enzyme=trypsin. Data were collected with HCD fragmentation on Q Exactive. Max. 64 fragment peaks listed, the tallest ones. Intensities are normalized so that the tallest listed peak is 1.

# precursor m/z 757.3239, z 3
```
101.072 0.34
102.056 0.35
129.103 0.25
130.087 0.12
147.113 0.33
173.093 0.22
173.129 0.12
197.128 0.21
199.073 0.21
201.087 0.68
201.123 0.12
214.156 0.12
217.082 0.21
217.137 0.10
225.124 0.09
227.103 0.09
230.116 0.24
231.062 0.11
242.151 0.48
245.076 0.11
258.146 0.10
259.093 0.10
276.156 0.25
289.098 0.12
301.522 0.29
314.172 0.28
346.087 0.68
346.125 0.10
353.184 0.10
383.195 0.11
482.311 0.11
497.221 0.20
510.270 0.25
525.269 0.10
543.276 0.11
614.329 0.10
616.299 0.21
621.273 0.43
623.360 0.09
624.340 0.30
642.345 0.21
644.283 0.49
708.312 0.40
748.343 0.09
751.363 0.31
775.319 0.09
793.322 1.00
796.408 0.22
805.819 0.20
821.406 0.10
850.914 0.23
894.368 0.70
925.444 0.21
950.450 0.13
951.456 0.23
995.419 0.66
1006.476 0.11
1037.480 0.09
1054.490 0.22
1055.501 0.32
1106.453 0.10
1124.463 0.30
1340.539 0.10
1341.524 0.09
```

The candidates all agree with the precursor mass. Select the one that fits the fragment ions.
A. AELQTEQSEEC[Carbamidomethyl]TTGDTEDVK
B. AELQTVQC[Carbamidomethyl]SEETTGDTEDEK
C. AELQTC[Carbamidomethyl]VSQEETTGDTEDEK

Which one? B, AELQTVQC[Carbamidomethyl]SEETTGDTEDEK.

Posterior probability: 0.99
Annotation: 147.113 is y1+ | 276.156 is y2+ | 621.273 is y5+ | 793.322 is y7+ | 894.368 is y8+ | 995.419 is y9+ | 1124.463 is y10+ | 1340.539 is y12+ | 201.087 is b2+ | 314.172 is b3+ | 543.276 is b5+ | 642.345 is b6+ | 129.103 is y1-H2O+ | 130.087 is y1-NH3+ | 258.146 is y2-H2O+ | 775.319 is y7-H2O+ | 1106.453 is y10-H2O+ | 805.819 is y14-H2O++ | 525.269 is b5-H2O+ | 624.340 is b6-H2O+ | 173.093 is a2+ | 173.129 is internal TV-CO | 199.073 is internal SE-H2O | 201.123 is internal TV | 214.156 is internal LQ-CO | 217.082 is internal SE | 230.116 is internal QT | 242.151 is internal LQ | 245.076 is internal ED | 259.093 is internal EE | 289.098 is internal QC[Carbamidomethyl] | 346.125 is internal SEE | 101.072 is immonium Q | 102.056 is immonium E